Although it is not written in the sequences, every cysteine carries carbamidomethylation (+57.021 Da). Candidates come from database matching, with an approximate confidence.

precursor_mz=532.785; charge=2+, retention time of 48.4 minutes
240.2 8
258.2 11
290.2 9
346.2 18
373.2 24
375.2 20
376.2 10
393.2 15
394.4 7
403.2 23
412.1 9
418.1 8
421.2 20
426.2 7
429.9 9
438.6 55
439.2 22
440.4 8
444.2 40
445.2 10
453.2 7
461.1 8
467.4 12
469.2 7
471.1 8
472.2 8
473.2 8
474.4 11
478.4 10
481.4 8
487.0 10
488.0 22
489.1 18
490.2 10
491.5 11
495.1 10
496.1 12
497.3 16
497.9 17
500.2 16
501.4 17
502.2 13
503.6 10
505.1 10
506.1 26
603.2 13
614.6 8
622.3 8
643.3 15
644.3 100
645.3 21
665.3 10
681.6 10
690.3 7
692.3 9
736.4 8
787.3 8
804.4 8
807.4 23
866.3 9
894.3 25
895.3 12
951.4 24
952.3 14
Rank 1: IGSYLSASTR[Label:13C(6)15N(4)], 98%
Chemical formula: C39[13C]6H75N9[15N]4O16
Calculated monoisotopic mass: 1063.5537 Da
Share of listed intensity explained: 47%
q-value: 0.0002
Protein: N-terminal kinase-like protein (SCYL1, Q96KG9)
Residues: 455-464
Organism: Homo sapiens
Observed mass: 1063.555 Da
Assigned peaks: 240.2 = b3-H2O, 258.2 = b3, 373.2 = y3, 393.2 = a4, 403.2 = b4-H2O, 421.2 = b4, 426.2 = y4-H2O, 438.6 = y8-H2O++, 444.2 = y4, 445.2 = y4 M+1, 603.2 = b6-H2O, 644.3 = y6, 645.3 = y6 M+1, 692.3 = b7, 807.4 = y7, 894.3 = y8, 895.3 = y8 M+1, 951.4 = y9, 952.3 = y9 M+1

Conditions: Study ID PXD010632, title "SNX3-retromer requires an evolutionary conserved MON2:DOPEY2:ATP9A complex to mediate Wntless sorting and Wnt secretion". This one is from Homo sapiens. Enzyme: trypsin. Instrument: LTQ Orbitrap Velos, CID. Fragment tolerance: 0.5 m/z.